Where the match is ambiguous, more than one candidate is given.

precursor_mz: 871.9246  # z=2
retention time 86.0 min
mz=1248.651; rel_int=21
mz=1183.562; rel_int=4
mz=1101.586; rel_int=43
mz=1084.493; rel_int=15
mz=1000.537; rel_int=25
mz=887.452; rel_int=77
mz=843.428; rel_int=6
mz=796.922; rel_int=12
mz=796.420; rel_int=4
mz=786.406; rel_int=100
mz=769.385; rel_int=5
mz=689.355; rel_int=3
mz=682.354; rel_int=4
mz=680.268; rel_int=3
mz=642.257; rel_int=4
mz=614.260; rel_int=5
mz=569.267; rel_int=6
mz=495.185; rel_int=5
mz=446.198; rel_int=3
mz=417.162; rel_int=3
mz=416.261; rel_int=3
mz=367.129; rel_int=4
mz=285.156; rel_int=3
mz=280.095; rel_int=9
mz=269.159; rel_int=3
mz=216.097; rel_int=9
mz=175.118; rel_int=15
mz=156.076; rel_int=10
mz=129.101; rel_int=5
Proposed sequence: C[Trioxidation]KSQFTITPGSEQIR, probable
Elemental formula: C72H119N21O27S; Calculated monoisotopic mass: 1741.8305 Da; Precursor error: +2.4 ppm; Intensity explained: 81%; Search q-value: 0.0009; Species: Mus musculus
Peaks accounted for: y7 (786.406) | y8 (887.452) | y10 (1101.586) | y9 (1000.537) | y11 (1248.651) | y1 (175.118) | b2 (280.095) | int(SQ) (216.097) | b4 (495.185) | a5 (614.260) | y7-17 (769.385) | y14^2 (796.420) | b3 (367.129) | b5 (642.257) | y6 (689.355) | y3 (416.261)

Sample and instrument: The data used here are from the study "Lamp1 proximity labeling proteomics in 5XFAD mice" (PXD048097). The origin of the sample is Mus musculus. The protein sample was treated with trypsin for digestion. Spectra were acquired by HCD fragmentation; the instrument was Q Exactive.